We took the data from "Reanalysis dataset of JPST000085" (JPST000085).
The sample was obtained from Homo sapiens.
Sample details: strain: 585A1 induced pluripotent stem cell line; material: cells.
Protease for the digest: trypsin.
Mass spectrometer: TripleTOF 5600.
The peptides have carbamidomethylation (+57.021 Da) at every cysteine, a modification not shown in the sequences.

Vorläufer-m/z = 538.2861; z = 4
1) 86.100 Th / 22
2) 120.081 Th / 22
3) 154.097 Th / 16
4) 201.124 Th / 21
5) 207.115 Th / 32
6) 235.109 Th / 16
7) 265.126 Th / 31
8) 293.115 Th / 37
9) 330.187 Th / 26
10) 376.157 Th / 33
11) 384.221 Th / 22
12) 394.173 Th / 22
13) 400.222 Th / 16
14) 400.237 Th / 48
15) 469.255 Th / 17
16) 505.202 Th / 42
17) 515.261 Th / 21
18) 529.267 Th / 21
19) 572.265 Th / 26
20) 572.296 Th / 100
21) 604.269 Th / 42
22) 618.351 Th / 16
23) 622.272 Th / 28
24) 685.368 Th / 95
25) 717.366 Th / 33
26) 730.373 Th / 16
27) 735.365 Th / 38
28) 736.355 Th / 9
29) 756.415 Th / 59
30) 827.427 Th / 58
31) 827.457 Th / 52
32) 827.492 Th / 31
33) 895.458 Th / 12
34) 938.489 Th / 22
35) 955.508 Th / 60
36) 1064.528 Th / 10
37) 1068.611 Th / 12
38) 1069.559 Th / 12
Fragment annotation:
400.237: y3
515.261: y4
572.296: y5
685.368: y6
756.415: y7
827.427: y8
955.508: y9
1068.611: y10
622.272: b5
735.365: b6
938.489: y9-17
469.255: y9-18^2
376.157: b3-18
505.202: b4-18
604.269: b5-18
717.366: b6-18
1064.528: b9-18
201.124: internal-LS
207.115: internal-SF-28
235.109: internal-SF
293.115: internal-YE
120.081: imm F
Putative peptide: ETYEVLLSFIQAALGDQPR
Conf.: 90%
Modifications: none
Elemental formula: C97H152N24O31
Intensity explained: 71%
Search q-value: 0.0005
Source protein: U5 small nuclear ribonucleoprotein 200 kDa helicase (SNRNP200, O75643)
Location: 111-129
Species: Homo sapiens
Neutral mass: 2149.115 Da
Order not shown by the fragments: E1-V5, L7-F9, Q17-R19